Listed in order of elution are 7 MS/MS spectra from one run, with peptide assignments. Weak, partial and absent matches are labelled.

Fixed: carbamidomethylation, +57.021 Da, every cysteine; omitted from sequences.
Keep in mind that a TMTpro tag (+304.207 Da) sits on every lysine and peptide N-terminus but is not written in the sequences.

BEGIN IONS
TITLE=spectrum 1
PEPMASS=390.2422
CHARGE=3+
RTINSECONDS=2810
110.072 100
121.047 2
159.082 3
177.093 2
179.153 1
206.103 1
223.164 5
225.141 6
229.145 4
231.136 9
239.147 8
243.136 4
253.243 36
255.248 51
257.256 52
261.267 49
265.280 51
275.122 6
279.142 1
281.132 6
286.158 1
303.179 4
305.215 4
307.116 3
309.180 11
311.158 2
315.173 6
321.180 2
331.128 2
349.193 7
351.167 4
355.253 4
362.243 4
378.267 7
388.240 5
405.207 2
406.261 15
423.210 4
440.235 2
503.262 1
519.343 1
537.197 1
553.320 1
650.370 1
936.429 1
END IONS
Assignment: TIPIHQR
Chance of being right: 75%
Also possible: something unlisted (25%)
Interpreted peaks: [(303.18, "y2"), (440.24, "y3"), (553.32, "y4"), (650.37, "y5"), (406.26, "b1"), (519.34, "b2"), (423.21, "y3-NH3"), (378.27, "a1"), (110.07, "immonium H"), (305.22, "whole tag")]

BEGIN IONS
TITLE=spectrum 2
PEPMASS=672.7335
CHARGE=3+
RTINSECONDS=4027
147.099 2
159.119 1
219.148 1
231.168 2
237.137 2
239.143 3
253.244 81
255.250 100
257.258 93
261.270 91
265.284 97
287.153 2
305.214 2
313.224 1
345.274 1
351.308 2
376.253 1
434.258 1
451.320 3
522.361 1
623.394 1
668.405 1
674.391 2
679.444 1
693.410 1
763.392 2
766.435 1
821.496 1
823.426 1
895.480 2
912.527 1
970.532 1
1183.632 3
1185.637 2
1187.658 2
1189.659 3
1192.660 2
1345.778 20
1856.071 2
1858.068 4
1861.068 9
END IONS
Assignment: SQGADKDLAAK
Chance of being right: 60%
Also possible: something unlisted (40%)
Interpreted peaks: [(451.32, "y1"), (522.36, "y2"), (821.50, "y5"), (763.39, "b5"), (305.21, "whole tag")]

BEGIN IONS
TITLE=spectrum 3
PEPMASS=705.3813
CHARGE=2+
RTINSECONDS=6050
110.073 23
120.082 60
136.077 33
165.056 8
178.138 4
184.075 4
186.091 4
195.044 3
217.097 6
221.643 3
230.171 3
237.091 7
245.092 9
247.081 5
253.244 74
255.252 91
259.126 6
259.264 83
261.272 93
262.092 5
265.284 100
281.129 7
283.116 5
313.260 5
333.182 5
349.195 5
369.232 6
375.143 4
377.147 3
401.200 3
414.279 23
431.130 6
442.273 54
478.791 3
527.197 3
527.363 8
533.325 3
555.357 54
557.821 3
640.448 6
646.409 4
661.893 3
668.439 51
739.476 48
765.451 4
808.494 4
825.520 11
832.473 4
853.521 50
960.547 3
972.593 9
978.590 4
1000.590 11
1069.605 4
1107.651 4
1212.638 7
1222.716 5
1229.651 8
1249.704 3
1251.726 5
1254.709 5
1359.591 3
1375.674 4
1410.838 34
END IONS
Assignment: unidentified

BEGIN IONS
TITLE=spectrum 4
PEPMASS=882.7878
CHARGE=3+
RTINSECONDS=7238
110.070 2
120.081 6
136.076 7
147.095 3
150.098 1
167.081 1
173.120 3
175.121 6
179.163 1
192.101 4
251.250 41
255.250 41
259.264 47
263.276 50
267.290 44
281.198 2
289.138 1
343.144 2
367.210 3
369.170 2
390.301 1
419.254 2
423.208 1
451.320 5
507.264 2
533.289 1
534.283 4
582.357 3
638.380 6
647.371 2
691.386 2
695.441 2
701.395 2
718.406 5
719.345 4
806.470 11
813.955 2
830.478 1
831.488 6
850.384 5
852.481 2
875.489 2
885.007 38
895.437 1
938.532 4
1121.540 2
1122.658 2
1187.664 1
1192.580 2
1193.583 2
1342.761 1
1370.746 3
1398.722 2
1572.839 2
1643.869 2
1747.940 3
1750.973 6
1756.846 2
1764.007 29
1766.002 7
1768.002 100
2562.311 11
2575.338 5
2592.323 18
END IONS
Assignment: no confident match

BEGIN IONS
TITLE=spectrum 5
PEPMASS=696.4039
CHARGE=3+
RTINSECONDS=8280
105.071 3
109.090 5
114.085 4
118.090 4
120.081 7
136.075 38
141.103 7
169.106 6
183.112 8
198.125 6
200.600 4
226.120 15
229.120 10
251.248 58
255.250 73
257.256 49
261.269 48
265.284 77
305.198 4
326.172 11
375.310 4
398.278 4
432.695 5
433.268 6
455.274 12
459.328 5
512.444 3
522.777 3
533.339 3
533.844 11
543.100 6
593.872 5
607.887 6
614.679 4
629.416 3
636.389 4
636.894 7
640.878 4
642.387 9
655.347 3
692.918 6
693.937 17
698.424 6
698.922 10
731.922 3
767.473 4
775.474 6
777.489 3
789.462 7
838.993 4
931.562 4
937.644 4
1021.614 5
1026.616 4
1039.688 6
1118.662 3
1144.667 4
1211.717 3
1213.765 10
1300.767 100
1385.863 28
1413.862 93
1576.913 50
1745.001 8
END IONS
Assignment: unassigned

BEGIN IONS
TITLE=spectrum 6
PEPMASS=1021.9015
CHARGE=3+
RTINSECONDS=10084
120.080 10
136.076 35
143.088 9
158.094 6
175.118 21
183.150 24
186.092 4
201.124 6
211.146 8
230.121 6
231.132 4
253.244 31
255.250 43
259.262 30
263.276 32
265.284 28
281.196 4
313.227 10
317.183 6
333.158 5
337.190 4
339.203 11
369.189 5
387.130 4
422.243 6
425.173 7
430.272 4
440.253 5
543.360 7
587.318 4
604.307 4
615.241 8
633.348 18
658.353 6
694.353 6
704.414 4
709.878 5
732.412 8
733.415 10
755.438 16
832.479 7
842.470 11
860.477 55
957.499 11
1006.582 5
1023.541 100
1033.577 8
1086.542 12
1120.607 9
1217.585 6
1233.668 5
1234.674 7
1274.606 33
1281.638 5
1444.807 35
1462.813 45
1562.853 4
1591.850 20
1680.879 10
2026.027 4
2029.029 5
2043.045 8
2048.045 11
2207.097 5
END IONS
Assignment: QEAVGILESTLISDACKSLQHR
Chance of being right: 50%
Also possible: something unlisted (50%)
Interpreted peaks: [(175.12, "y1"), (709.88, "y9^2+"), (633.35, "b3"), (732.41, "b4"), (158.09, "y1-NH3")]

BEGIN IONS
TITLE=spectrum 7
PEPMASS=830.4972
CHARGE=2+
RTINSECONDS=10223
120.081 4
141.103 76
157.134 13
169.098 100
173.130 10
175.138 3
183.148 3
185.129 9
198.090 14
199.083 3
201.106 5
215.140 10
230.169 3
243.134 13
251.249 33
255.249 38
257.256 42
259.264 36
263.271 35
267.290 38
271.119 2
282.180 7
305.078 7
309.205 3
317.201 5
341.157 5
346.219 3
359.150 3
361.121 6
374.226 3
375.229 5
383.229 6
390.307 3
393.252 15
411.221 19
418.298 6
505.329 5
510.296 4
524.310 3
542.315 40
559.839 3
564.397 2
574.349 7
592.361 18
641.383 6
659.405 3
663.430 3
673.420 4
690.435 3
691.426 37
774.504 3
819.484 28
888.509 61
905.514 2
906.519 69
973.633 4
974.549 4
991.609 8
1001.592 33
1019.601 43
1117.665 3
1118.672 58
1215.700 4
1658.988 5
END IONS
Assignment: unknown

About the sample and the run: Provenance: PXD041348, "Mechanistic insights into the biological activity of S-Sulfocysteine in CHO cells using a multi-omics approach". Source species: Cricetulus griseus. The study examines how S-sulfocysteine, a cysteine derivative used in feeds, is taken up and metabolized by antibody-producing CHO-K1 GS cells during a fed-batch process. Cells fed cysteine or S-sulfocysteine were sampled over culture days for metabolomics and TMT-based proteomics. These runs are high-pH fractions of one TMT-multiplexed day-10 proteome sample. Experimental condition: run type: fraction series; strain: CHO-K1 GS; material: cells; extract: tryptic peptides, high pH reversed-phase fraction; fraction: fraction 3. The protease here was trypsin. Analysis was carried out on timsTOF Pro.